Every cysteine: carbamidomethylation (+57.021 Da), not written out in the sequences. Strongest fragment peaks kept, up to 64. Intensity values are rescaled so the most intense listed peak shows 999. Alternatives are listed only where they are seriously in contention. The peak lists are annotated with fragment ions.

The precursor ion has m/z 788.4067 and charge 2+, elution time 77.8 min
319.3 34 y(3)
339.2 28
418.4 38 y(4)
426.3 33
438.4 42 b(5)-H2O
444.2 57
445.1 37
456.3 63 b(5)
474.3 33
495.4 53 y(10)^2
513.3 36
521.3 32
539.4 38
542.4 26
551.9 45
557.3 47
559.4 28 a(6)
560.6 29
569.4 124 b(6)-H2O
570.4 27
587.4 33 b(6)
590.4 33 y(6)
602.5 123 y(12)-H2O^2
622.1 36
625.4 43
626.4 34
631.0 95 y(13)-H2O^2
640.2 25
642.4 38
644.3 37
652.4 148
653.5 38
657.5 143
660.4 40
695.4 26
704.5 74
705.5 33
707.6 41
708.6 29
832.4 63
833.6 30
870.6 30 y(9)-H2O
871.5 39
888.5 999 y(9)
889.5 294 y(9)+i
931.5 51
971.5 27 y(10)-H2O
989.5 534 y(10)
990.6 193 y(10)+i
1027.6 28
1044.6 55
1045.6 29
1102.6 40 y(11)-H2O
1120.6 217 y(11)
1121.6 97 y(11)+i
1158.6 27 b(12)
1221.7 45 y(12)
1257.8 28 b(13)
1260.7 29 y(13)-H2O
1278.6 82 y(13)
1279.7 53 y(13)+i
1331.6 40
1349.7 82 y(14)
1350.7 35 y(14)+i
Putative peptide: ILAGTMTPNSGDVTAK
Match probability: 99%
Theoretical neutral mass: 1574.7974 Da
Explained intensity: 69%
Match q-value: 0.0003
Neutral mass: 1574.799 Da
Stretches of unproven order: P8-S10, G11-D12, T14-K16

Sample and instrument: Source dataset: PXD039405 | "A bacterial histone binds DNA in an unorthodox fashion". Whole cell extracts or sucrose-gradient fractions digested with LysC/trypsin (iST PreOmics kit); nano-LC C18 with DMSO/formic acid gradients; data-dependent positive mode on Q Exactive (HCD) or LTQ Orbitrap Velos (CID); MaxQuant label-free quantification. Experimental condition: organism: Bdellovibrio bacteriovorus; material: cells; extract: sucrose gradient top fraction (soluble cytosolic proteins); method: LTQ Orbitrap Velos, CID, 120 min stepped gradient. Digestion was done with trypsin. Fragmentation was carried out by CID. Expect fragment mass errors of up to 0.5 m/z.